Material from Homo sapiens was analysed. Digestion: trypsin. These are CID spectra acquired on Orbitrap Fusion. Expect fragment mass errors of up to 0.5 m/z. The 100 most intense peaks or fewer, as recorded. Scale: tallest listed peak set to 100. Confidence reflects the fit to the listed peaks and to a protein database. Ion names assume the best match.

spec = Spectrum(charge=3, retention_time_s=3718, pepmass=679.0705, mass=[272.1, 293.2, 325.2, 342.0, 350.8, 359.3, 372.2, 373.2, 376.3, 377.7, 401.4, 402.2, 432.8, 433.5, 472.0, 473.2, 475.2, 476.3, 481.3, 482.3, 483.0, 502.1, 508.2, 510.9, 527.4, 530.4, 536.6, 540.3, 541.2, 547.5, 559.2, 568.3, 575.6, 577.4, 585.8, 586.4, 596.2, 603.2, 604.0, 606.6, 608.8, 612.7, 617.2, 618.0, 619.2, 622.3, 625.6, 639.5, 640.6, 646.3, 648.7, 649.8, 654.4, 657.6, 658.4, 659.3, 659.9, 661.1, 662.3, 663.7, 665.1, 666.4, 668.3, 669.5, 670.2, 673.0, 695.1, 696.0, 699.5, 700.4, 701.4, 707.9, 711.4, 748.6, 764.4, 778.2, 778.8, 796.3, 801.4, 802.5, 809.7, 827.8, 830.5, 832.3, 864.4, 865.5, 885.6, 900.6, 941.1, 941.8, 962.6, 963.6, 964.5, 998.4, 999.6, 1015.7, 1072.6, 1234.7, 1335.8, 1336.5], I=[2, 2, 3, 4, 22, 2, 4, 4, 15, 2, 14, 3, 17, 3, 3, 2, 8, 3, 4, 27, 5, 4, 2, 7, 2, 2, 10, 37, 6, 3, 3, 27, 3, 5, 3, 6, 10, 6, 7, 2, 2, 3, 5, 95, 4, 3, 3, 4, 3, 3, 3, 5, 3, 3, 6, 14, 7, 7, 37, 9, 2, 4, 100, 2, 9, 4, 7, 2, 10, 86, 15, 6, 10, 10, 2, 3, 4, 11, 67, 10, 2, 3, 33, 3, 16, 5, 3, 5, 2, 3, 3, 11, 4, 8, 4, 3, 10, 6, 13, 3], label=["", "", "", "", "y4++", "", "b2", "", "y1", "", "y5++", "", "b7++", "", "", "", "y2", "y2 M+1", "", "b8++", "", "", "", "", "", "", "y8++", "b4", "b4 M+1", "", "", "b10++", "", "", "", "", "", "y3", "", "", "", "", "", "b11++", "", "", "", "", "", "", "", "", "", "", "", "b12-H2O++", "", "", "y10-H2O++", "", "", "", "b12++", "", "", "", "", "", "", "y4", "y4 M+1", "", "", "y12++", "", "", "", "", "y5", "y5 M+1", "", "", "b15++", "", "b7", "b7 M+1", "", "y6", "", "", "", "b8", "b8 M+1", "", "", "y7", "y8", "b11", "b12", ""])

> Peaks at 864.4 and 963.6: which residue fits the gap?
Difference 99.2, in line with valine (V) (residue mass 99.1).

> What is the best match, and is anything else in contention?
(+229.16)-AAPAPGK(+42.01)VGDVTPQVK(+229.16) [almost certain]